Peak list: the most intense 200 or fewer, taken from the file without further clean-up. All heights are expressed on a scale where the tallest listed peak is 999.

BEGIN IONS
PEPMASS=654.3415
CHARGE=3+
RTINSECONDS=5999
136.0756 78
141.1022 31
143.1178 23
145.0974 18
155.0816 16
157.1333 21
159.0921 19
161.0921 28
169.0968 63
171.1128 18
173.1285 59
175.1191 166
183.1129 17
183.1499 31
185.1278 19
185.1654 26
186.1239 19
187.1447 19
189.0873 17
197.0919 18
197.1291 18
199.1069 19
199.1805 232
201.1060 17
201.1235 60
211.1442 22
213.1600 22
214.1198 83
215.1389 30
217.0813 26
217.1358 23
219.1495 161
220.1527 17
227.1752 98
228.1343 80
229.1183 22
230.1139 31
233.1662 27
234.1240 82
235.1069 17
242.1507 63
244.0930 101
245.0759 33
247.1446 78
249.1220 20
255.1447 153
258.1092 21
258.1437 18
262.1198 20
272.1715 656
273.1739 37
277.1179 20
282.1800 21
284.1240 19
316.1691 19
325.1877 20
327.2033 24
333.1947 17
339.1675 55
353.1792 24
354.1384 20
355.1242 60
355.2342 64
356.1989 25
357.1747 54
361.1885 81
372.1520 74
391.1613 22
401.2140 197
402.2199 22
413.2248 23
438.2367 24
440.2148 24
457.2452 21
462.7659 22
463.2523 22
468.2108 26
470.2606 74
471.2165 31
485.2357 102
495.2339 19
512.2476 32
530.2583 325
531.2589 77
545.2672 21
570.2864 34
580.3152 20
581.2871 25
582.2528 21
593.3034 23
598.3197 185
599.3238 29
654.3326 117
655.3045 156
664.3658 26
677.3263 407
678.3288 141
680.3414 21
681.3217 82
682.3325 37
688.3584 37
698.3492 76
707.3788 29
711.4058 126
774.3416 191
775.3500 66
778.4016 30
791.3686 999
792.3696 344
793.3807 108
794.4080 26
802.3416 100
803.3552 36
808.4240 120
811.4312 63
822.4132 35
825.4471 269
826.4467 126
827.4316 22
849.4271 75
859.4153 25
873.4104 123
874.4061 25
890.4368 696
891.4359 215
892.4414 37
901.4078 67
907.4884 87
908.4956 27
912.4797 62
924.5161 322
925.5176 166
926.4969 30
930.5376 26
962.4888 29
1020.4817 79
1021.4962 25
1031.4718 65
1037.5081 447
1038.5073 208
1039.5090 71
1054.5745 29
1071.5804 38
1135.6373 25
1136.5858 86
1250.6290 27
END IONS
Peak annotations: 791.3686 [y(6)]; 890.4368 [y(7)]; 272.1715 [y(2)]; 1037.5081 [y(8)]; 677.3263 [y(5)]; 792.3696 [y(6) isotope]; 530.2583 [y(4)]; 924.5161 [b(8)]; 825.4471 [b(7)]; 199.1805 [a(2)]; 891.4359 [y(7) isotope]; 1038.5073 [y(8) isotope]; 401.2140 [y(3)]; 774.3416 [y(6)-NH3]; 598.3197 [b(5)]; 925.5176 [b(8) isotope]; 175.1191 [y(1)]; 219.1495 [internal-VF-CO]; 255.1447 [y(2)-NH3]; 678.3288 [y(5) isotope]; 826.4467 [b(7) isotope]; 711.4058 [b(6)]; 873.4104 [y(7)-NH3]; 808.4240 [b(7)-NH3]; 485.2357 [internal-LQDQ]; 244.0930 [internal-QD]; 227.1752 [b(2)]; 907.4884 [b(8)-NH3]; 1136.5858 [y(9)]; 214.1198 [internal-NV]; 234.1240 [internal-NF-CO]; 361.1885 [internal-NVF]; 228.1343 [internal-LN]; 1020.4817 [y(8)-NH3]; 247.1446 [internal-VF]; 531.2589 [y(4) isotope]; 372.1520 [internal-QDQ]; 470.2606 [b(4)]; 1039.5090 [y(8) 2nd isotope]; 775.3500 [y(6)-NH3 isotope]; 355.2342 [b(3)]; 242.1507 [internal-LQ]; 339.1675 [y(5)^2]; 357.1747 [internal-LQD]; 1071.5804 [b(9)]; 273.1739 [y(2) isotope]; 892.4414 [y(7) 2nd isotope]; 512.2476 [y(4)-H2O]; 471.2165 [internal-DQLN]; 599.3238 [b(5) isotope]; 908.4956 [b(8)-NH3 isotope]; 1250.6290 [y(10)]; 859.4153 [y(14)-NH3^2]; 874.4061 [y(7)-NH3 isotope]; 581.2871 [b(5)-NH3]; 327.2033 [internal-LNV]; 391.1613 [internal-NFE]; 402.2199 [y(3) isotope]; 262.1198 [internal-NF]; 249.1220 [internal-FE-CO]; 580.3152 [b(5)-H2O]; 277.1179 [internal-FE]; 186.1239 [internal-NV-CO]; 220.1527 [internal-VF-CO isotope]
Proposed peptide: ILQDQLNVFVNFEEPR (0.99)
Molecular formula: C89H137N23O27 | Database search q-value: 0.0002 | Measured neutral mass: 1960.003 Da

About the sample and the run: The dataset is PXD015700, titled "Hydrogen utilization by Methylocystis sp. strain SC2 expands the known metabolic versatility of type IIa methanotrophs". The sample was obtained from Methylocystis hydrogenophila. The sample: strain: SC2; material: cells. Enzyme used for proteolysis: trypsin. The instrument in this experiment was Q Exactive.